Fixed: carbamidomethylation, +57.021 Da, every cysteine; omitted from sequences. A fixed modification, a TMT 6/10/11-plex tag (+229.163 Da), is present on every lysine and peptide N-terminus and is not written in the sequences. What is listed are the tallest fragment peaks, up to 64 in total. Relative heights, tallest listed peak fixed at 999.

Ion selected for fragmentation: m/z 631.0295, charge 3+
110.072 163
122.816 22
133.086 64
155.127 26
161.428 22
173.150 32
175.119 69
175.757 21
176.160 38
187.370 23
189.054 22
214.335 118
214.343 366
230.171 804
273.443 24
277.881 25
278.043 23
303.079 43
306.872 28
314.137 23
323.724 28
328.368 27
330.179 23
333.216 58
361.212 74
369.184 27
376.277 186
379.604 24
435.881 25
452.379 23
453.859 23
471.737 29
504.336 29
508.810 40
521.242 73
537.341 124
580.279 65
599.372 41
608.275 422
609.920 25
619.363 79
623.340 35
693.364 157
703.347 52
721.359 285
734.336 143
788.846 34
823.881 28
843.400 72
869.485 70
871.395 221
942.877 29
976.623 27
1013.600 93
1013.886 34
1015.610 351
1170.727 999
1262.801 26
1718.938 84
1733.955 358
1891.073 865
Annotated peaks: 230.171 -> whole tag, 333.216 -> a1, 361.212 -> b1, 376.277 -> y1, 521.242 -> b2, 537.341 -> y5++, 580.279 -> a3, 608.275 -> b3, 619.363 -> y3, 693.364 -> a4, 703.347 -> b4-H2O, 721.359 -> b4, 976.623 -> y4, 1170.727 -> y6, 1891.073 -> precursor
Potential peptides:
1. MCSIPPKNEK (prob. 0.99)
Modifications: only the fixed ones | Monoisotopic mass: 1890.0676 Da | Precursor mass error: -0.5 ppm | Share of listed intensity explained: 58% | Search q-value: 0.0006 | Protein match: Calcium-regulated heat-stable protein 1 (CARHSP1, Q9Y2V2) | Organism: Homo sapiens | Precursor neutral mass: 1890.067 Da | Order not fixed by the main ion series: N8-E9

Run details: Origin (species): Homo sapiens. Recorded for this sample: strain: iPSC line with NKX2-1 GFP and SFTPC tdTomato reporters; material: iPSC-derived alveolar epithelial type 2 cells; genotype: doxycycline-inducible KRAS G12D in AAVS1; extract: whole proteome; tmt mix: doxycycline vs vehicle. The protein sample was treated with trypsin for digestion. Acquired on Q Exactive HF-X. Processing: isotope clusters collapsed and converted to charge 1; other peaks left as measured.